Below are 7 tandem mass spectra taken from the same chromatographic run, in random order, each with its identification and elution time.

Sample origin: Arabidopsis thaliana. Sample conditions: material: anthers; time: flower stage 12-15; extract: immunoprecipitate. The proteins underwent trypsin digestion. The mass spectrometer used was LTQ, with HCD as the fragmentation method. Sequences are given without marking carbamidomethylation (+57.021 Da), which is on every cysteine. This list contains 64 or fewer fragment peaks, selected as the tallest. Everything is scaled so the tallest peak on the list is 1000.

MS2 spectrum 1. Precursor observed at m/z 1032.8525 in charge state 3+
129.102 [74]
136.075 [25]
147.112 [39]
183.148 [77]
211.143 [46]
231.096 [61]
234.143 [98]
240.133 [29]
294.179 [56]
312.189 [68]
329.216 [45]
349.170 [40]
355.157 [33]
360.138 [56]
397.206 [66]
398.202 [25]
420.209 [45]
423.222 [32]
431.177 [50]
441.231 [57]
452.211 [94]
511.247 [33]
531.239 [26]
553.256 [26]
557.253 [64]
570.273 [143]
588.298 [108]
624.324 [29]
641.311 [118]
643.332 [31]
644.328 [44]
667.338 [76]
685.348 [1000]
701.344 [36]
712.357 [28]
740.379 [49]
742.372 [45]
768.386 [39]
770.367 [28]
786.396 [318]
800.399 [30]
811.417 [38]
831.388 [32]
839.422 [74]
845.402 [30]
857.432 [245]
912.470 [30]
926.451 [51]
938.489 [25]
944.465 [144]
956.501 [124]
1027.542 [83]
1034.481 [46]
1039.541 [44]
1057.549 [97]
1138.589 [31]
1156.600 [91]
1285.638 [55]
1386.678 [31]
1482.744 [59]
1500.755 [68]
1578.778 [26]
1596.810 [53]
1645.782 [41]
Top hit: ISGVSAEGSGVIVEGSAPITEEAVATPPAADSK
Certainty: 99%
Ions assigned:
* 129.102 = y1-H2O
* 147.112 = y1
* 183.148 = int. PI-CO
* 211.143 = int. PI
* 231.096 = int. TE
* 234.143 = y2
* 240.133 = b3-H2O
* 294.179 = int. PIT-H2O
* 312.189 = int. PIT
* 349.170 = y3
* 355.157 = int. PAAD
* 360.138 = int. TEE
* 420.209 = y4
* 431.177 = int. TEEA
* 441.231 = int. PITE
* 452.211 = int. PPAAD
* 570.273 = y12-NH3^2+
* 588.298 = y6
* 641.311 = int. PITEEA
* 644.328 = b7
* 667.338 = y7-H2O
* 685.348 = y7
* 701.344 = b8
* 768.386 = y8-H2O
* 770.367 = b9-H2O
* 786.396 = y8
* 839.422 = y9-H2O
* 845.402 = b10
* 857.432 = y9
* 926.451 = b11-H2O
* 938.489 = y10-H2O
* 944.465 = b11
* 956.501 = y10
* 1027.542 = y11
* 1039.541 = b12-H2O
* 1057.549 = b12
* 1386.678 = y14
* 1482.744 = b17-H2O
* 1500.755 = b17
* 1578.778 = y16-H2O
* 1596.810 = y16
RT (min): 23.4

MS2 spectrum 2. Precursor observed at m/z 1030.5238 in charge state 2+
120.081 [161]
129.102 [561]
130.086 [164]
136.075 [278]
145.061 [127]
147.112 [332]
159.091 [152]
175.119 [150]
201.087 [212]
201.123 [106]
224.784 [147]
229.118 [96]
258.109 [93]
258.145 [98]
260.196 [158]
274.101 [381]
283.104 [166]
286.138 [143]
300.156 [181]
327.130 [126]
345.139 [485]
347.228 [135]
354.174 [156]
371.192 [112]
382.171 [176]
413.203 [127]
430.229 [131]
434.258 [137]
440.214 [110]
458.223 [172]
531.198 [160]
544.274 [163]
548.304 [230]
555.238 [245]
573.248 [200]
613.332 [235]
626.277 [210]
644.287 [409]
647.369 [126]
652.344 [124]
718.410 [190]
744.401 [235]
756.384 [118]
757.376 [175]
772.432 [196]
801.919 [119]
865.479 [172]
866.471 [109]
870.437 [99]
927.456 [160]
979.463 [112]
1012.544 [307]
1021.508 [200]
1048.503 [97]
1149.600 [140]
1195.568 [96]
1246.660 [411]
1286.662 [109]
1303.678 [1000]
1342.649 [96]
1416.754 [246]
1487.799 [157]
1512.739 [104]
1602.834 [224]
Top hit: SGEALDAIGPHFFAVNSSLK
Certainty: 99%
Ions assigned:
* 120.081 = Imm-F
* 129.102 = y1-H2O
* 130.086 = y1-NH3
* 145.061 = b2
* 147.112 = y1
* 201.087 = int. EA
* 201.123 = int. SL
* 229.118 = int. LD
* 258.109 = int. GEA
* 260.196 = y2
* 274.101 = b3
* 300.156 = int. ALD
* 327.130 = b4-H2O
* 345.139 = b4
* 347.228 = y3
* 371.192 = int. GEAL
* 430.229 = a5
* 434.258 = y4
* 440.214 = b5-H2O
* 458.223 = b5
* 548.304 = y5
* 555.238 = b6-H2O
* 573.248 = b6
* 626.277 = b7-H2O
* 644.287 = b7
* 647.369 = y6
* 652.344 = y12^2+
* 718.410 = y7
* 744.401 = y14^2+
* 757.376 = b8
* 801.919 = y15^2+
* 865.479 = y8
* 1012.544 = y9
* 1021.508 = precursor-H2O^2+
* 1048.503 = b11
* 1149.600 = y10
* 1195.568 = b12
* 1246.660 = y11
* 1286.662 = y12-NH3
* 1303.678 = y12
* 1342.649 = b13
* 1416.754 = y13
* 1487.799 = y14
* 1512.739 = b15
* 1602.834 = y15
RT (min): 25.7

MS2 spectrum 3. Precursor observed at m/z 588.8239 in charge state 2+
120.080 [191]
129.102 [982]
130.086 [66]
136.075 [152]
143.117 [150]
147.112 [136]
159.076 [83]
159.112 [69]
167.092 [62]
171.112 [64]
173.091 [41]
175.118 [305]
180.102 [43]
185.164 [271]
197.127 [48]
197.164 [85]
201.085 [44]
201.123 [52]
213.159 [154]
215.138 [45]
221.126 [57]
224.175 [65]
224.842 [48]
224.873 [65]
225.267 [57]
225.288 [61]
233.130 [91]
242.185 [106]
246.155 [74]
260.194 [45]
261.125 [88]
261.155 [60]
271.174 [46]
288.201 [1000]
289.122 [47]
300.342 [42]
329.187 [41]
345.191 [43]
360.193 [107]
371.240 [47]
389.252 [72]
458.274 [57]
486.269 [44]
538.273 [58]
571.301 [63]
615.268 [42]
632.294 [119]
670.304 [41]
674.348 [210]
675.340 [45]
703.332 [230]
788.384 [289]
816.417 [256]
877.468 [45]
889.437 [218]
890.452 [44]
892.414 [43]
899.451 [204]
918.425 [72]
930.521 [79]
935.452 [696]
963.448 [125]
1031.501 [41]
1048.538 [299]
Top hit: KLFNSPSDLR
Certainty: 99%
Ions assigned:
* 120.080 = Imm-F
* 175.118 = y1
* 224.175 = b2-H2O
* 242.185 = b2
* 271.174 = y2-NH3
* 288.201 = y2
* 371.240 = b3-H2O
* 389.252 = b3
* 486.269 = b4-NH3
* 674.348 = y6
* 788.384 = y7
* 889.437 = b8
* 918.425 = y8-NH3
* 935.452 = y8
* 1031.501 = y9-NH3
* 1048.538 = y9
RT (min): 15.6

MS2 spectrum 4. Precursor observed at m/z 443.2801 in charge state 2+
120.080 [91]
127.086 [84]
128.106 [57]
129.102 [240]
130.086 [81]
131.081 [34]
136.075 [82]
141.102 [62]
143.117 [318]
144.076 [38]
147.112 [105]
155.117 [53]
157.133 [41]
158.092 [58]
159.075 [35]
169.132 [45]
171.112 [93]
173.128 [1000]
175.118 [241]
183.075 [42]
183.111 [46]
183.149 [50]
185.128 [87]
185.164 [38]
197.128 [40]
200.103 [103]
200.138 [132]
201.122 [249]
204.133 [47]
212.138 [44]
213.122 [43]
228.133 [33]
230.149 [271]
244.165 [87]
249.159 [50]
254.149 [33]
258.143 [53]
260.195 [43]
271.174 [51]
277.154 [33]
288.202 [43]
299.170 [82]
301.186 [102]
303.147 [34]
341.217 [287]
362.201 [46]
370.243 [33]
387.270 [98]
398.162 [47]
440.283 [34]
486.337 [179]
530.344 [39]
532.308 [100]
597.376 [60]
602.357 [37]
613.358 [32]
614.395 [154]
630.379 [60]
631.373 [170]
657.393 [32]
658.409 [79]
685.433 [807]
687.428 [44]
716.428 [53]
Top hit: TVAQVVLR
Certainty: 99%
Ions assigned:
* 143.117 = int. VA-CO
* 158.092 = y1-NH3
* 171.112 = int. VA
* 173.128 = a2
* 175.118 = y1
* 183.111 = b2-H2O
* 200.103 = int. AQ
* 200.138 = int. QV-CO
* 201.122 = b2
* 228.133 = int. QV
* 244.165 = a3
* 254.149 = b3-H2O
* 271.174 = y2-NH3
* 288.202 = y2
* 299.170 = int. VAQ
* 370.243 = y3-NH3
* 387.270 = y3
* 440.283 = int. QVVL
* 486.337 = y4
* 614.395 = y5
* 685.433 = y6
RT (min): 17.2

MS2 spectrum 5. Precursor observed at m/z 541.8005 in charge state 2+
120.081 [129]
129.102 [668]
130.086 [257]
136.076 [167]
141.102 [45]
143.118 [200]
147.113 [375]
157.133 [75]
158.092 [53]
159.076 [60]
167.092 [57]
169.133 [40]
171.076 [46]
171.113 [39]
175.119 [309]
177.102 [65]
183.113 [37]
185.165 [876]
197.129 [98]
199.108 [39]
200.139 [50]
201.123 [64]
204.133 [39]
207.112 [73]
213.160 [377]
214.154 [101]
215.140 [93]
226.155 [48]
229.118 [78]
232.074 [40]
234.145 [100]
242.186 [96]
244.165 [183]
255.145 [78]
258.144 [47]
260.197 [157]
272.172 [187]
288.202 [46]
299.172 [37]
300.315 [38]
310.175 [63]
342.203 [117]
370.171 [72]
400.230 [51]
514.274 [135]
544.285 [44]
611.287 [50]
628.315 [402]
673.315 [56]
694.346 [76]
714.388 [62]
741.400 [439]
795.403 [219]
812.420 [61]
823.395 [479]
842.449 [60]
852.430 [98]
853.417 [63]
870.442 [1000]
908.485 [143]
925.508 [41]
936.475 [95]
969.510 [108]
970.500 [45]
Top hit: LVEINNQPR
Certainty: 99%
Ions assigned:
* 158.092 = y1-NH3
* 175.119 = y1
* 185.165 = a2
* 201.123 = int. VE-CO
* 213.160 = b2
* 229.118 = int. VE
* 255.145 = y2-NH3
* 272.172 = y2
* 342.203 = b3
* 400.230 = y3
* 514.274 = y4
* 611.287 = y5-NH3
* 628.315 = y5
* 741.400 = y6
* 852.430 = y7-H2O
* 853.417 = y7-NH3
* 870.442 = y7
* 908.485 = b8
* 969.510 = y8
RT (min): 13.6

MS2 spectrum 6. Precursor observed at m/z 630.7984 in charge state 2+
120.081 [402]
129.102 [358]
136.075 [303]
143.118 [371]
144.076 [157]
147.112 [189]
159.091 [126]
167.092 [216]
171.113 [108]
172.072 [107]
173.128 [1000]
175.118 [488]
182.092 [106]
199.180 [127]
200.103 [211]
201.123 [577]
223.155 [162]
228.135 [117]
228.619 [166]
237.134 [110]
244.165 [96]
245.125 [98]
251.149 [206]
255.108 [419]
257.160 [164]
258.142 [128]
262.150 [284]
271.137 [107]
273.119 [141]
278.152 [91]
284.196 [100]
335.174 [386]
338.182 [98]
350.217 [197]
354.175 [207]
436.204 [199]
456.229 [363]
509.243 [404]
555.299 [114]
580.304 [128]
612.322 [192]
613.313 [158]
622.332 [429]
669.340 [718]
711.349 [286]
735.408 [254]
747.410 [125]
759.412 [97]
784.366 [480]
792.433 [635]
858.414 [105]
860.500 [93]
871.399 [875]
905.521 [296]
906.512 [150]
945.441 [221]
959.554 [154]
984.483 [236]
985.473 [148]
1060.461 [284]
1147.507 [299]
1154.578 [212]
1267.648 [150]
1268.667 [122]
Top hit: LSDSFMELYR
Certainty: 99%
Ions assigned:
* 120.081 = Imm-F
* 136.075 = Imm-Y
* 173.128 = a2
* 175.118 = y1
* 201.123 = b2
* 338.182 = y2
* 580.304 = y4
* 711.349 = y5
* 858.414 = y6
* 945.441 = y7
* 1060.461 = y8
* 1147.507 = y9
RT (min): 24.4

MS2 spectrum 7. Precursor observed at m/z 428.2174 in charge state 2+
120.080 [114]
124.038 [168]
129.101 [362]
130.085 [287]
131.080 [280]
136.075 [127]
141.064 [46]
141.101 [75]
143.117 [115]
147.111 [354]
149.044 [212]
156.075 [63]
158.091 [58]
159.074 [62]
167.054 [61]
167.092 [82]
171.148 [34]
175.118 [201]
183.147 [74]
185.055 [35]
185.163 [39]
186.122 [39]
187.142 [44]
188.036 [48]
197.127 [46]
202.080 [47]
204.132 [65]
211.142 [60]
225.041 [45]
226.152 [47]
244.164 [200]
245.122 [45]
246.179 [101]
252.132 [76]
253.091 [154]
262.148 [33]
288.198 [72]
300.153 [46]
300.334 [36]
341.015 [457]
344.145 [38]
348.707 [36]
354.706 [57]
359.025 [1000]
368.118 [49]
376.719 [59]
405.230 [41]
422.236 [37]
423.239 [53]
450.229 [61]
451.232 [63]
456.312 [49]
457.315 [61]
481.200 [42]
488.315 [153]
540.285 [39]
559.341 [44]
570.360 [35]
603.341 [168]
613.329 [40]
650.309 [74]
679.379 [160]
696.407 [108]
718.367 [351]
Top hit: HDDLLSR
Certainty: 99%
Ions assigned:
* 158.091 = y1-NH3
* 175.118 = y1
* 245.122 = y2-NH3
* 253.091 = b2
* 262.148 = y2
* 368.118 = b3
* 481.200 = b4
* 488.315 = y4
* 603.341 = y5
* 718.367 = y6
RT (min): 12.0